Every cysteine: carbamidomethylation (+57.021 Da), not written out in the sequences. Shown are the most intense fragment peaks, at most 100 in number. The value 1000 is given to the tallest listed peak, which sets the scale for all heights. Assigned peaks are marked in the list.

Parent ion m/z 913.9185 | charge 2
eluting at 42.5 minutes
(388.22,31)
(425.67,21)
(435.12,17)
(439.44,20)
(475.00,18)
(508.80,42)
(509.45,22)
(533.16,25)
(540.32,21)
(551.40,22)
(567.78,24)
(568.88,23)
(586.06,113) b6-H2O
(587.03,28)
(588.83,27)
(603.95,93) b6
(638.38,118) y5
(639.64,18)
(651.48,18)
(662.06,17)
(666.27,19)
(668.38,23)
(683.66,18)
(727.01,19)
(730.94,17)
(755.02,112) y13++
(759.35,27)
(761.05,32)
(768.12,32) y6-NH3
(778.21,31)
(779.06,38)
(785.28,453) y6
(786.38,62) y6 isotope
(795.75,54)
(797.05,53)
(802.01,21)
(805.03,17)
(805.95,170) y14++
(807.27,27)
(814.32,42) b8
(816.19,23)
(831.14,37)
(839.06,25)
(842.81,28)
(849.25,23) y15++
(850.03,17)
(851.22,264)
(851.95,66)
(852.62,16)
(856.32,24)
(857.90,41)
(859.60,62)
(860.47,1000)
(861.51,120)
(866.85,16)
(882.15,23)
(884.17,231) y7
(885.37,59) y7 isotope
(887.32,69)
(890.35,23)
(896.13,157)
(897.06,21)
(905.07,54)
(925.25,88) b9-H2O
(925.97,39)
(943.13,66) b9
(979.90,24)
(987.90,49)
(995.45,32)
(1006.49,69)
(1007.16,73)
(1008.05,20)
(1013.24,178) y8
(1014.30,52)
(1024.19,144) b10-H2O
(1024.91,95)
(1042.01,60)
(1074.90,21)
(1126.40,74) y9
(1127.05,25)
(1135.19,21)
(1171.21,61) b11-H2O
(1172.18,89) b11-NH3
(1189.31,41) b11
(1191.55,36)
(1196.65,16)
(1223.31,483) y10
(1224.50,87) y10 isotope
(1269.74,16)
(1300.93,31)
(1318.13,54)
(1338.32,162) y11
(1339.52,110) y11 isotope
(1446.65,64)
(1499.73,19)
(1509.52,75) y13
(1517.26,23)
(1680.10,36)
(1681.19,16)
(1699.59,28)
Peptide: ESTGNDPLEVFEQAM(diox)K, highly likely, 90%
Formula: C76H119N19O31S | Calculated monoisotopic mass: 1825.8040 Da | Mass error: +10.1 ppm | Cleavages seen: 10 of 15 | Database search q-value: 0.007 | From protein: Small ribosomal subunit protein uS7 (rpsG, A0A2T5IPA7) | Stretches of unproven order: G4-N5, E12-K16

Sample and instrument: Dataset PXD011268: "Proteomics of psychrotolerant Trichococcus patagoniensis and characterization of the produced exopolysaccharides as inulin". The sample originates from Trichococcus patagoniensis. The sample: strain: DSM 18806T; material: cells; treatment: growth at 0 °C; extract: French press lysate, in-gel tryptic digest; fraction: gel slice d. The enzyme used for digestion was trypsin. Acquired on LTQ Orbitrap with CID. Fragment masses are of low resolution, good to about 0.5 m/z.